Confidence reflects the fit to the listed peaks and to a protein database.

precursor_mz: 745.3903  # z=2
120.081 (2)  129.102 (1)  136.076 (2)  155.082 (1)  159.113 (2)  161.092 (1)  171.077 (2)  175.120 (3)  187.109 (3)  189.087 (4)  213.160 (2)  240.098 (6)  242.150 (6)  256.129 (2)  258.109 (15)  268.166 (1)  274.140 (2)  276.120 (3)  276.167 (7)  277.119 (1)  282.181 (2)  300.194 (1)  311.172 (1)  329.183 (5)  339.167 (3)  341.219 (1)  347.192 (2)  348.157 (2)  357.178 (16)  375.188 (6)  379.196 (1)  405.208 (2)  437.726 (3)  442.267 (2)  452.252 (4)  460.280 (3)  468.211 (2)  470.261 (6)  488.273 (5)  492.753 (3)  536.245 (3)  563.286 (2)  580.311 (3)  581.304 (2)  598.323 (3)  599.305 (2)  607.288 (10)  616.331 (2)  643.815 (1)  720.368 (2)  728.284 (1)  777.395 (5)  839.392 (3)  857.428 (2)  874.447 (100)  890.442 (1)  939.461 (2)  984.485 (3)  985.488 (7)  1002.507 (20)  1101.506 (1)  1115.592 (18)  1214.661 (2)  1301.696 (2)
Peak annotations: {"y(1) +R": 175.120, "y(2) +T": 276.167, "y(3) +E": 405.208, "y(4) +M": 536.245, "y(5) +A": 607.288, "y(6) +I": 720.368, "y(7) +G": 777.395, "y(8) +P": 874.447, "y(8)++": 437.726, "y(9) +Q": 1002.507, "y(10) +L": 1115.592, "y(11) +V": 1214.661, "y(12) +S": 1301.696, "b(2) +TS": 189.087, "b(3) +S": 276.120, "b(4) +V": 375.188, "b(5) +L": 488.273, "b(6) +Q": 616.331, "y(8)-NH3": 857.428, "y(9)-NH3": 985.488, "y(9)-H2O++": 492.753, "b(2)-H2O": 171.077, "b(3)-H2O": 258.109, "b(4)-H2O": 357.178, "b(5)-H2O": 470.261, "b(6)-H2O": 598.323, "b(6)-NH3": 599.305, "a(2)": 161.092, "a(4)": 347.192, "a(5)": 460.280, "internal PG": 155.082, "internal SV-CO": 159.113, "internal SV": 187.109, "internal VL": 213.160, "internal LQ": 242.150, "internal SSV-H2O": 256.129, "internal PGI": 268.166, "internal SSV": 274.140, "internal SVL-H2O": 282.181, "internal SVL": 300.194, "internal VLQ": 341.219}
Call: TSSVLQPGIAMETR - confident
Chemical formula: C62H108N18O22S; Calculated mass: 1488.7606 Da; Mass error: +3.6 ppm; Share of listed intensity explained: 85%; Taxon: Homo sapiens; Measured neutral mass: 1488.766 Da; Order not fixed by the main ion series: T1-S2

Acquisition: Taxon: Homo sapiens. Fragmentation type: HCD.